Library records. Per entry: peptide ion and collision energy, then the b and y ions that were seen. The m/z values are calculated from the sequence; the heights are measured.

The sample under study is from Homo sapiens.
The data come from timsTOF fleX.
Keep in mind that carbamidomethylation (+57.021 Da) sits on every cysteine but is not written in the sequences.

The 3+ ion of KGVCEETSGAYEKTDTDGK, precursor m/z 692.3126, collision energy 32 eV
  204.134 | 20 (y2)
  285.192 | 6 (b3)
  319.161 | 7 (y3)
  382.693 | 16 (y7 2+)
  420.209 | 11 (y4)
  445.223 | 1 (b4)
  447.214 | 9 (y8 2+)
  474.708 | 5 (b9 2+)
  510.227 | 15 (b10 2+)
  528.746 | 23 (y9 2+)
  535.236 | 19 (y5)
  564.264 | 17 (y10 2+)
  574.265 | 10 (b5)
  591.758 | 14 (b11 2+)
  592.775 | 11 (y11 2+)
  636.284 | 48 (y6)
  636.291 | 33 (y12 2+)
  656.280 | 20 (b12 2+)
  686.815 | 8 (y13 2+)
  703.308 | 13 (b6)
  720.327 | 7 (b13 2+)
  751.336 | 17 (y14 2+)
  764.378 | 31 (y7)
  770.851 | 14 (b14 2+)
  804.356 | 11 (b7)
  815.858 | 13 (y15 2+)
  828.365 | 20 (b15 2+)
  878.888 | 4 (b16 2+)
  891.388 | 11 (b8)
  893.421 | 27 (y8)
  895.873 | 24 (y16 2+)
  936.402 | 100 (b17 2+)
  945.407 | 22 (y17 2+)
  948.409 | 25 (b9)
  964.913 | 25 (b18 2+)
  973.918 | 28 (y18 2+)
  1019.446 | 42 (b10)
  1056.484 | 17 (y9)
  1127.521 | 2 (y10)
  1182.510 | 8 (b11)
  1184.543 | 3 (y11)
  1271.575 | 9 (y12)
  1311.552 | 17 (b12)
  1372.623 | 5 (y13)
  1501.665 | 1 (y14)
  1630.708 | 1 (y15)

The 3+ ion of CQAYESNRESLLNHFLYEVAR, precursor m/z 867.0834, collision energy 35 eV
  289.096 | 57 (b2)
  474.267 | 72 (y4)
  517.775 | 100 (y8 2+)
  523.197 | 48 (b4)
  637.330 | 23 (y5)
  652.240 | 21 (b5)
  731.396 | 36 (y12 2+)
  750.414 | 52 (y6)
  851.884 | 62 (b14 2+)
  897.483 | 95 (y7)
  925.418 | 96 (b15 2+)
  974.505 | 43 (y16 2+)
  1039.027 | 62 (y17 2+)
  1063.492 | 51 (b17 2+)
  1120.558 | 71 (y18 2+)
  1156.077 | 45 (y19 2+)
  1261.669 | 67 (y10)
  1338.574 | 10 (b11)
  1451.658 | 37 (b12)

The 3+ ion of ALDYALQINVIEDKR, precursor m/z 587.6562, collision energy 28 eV
  300.155 | 88 (b3)
  303.214 | 27 (y2)
  418.241 | 30 (y3)
  493.785 | 42 (y8 2+)
  534.256 | 20 (b5)
  547.283 | 31 (y4)
  557.814 | 26 (y9 2+)
  614.356 | 35 (y10 2+)
  647.340 | 26 (b6)
  649.875 | 64 (y11 2+)
  660.367 | 38 (y5)
  731.407 | 49 (y12 2+)
  759.436 | 24 (y6)
  775.398 | 26 (b7)
  788.920 | 100 (y13 2+)
  845.462 | 41 (y14 2+)
  873.479 | 41 (y7)
  986.563 | 74 (y8)
  1114.621 | 5 (y9)

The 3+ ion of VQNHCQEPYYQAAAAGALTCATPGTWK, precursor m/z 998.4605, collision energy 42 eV
  333.192 | 8 (y2)
  434.240 | 39 (y3)
  588.314 | 100 (y5)
  660.277 | 56 (b10 2+)
  667.332 | 56 (y13 2+)
  689.362 | 33 (y6)
  724.307 | 33 (b11 2+)
  759.825 | 49 (b12 2+)
  760.399 | 45 (y7)
  767.325 | 29 (b6)
  773.888 | 67 (y16 2+)
  795.344 | 49 (b13 2+)
  830.862 | 37 (b14 2+)
  866.381 | 48 (b15 2+)
  894.892 | 24 (b16 2+)
  896.368 | 40 (b7)
  920.429 | 44 (y8)
  930.410 | 39 (b17 2+)
  986.952 | 43 (b18 2+)
  1021.477 | 38 (y9)
  1037.476 | 35 (b19 2+)
  1117.491 | 48 (b20 2+)
  1134.561 | 7 (y10)
  1153.010 | 27 (b21 2+)
  1203.534 | 70 (b22 2+)
  1205.598 | 43 (y11)
  1262.620 | 30 (y12)
  1331.095 | 30 (b25 2+)
  1333.657 | 7 (y13)
  1447.606 | 33 (b11)
  1475.731 | 30 (y15)
  1518.643 | 18 (b12)

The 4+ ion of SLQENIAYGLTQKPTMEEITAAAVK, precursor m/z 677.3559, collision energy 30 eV
  317.218 | 26 (y3)
  388.255 | 16 (y4)
  459.293 | 73 (y5)
  560.340 | 100 (y6)
  572.267 | 30 (b5)
  630.829 | 40 (y12 2+)
  673.424 | 49 (y7)
  685.352 | 49 (b6)
  694.876 | 36 (y13 2+)
  756.389 | 37 (b7)
  758.906 | 34 (y14 2+)
  802.467 | 77 (y8)
  809.429 | 64 (y15 2+)
  865.971 | 12 (y16 2+)
  894.482 | 30 (y17 2+)
  919.452 | 35 (b8)
  931.509 | 6 (y9)
  976.014 | 33 (y18 2+)
  976.473 | 51 (b9)
  1011.532 | 39 (y19 2+)
  1190.605 | 41 (b11)
  1260.650 | 22 (y12)
  1446.759 | 77 (b13)

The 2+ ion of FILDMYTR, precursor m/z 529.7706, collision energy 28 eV
  261.160 | 64 (b2)
  489.271 | 46 (b4)
  570.270 | 83 (y4)
  685.297 | 91 (y5)
  798.381 | 100 (y6)
  911.466 | 46 (y7)

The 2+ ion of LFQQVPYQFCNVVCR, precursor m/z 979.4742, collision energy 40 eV
  389.218 | 41 (b3)
  434.218 | 100 (y3)
  517.277 | 89 (b4)
  616.345 | 100 (b5)
  647.329 | 52 (y5)
  807.360 | 91 (y6)
  954.428 | 49 (y7)
  1004.520 | 25 (b8)
  1342.603 | 57 (y10)
  1524.730 | 75 (b12)

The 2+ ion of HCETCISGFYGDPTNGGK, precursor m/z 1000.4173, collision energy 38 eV
  427.139 | 100 (b3)
  528.187 | 91 (b4)
  573.299 | 41 (y6)
  688.218 | 94 (b5)
  688.326 | 69 (y7)
  745.348 | 11 (y8)
  801.302 | 87 (b6)
  888.334 | 58 (b7)
  1092.424 | 56 (b9)
  1199.533 | 11 (y12)
  1312.617 | 40 (y13)
  1427.536 | 52 (b12)
  1625.636 | 36 (b14)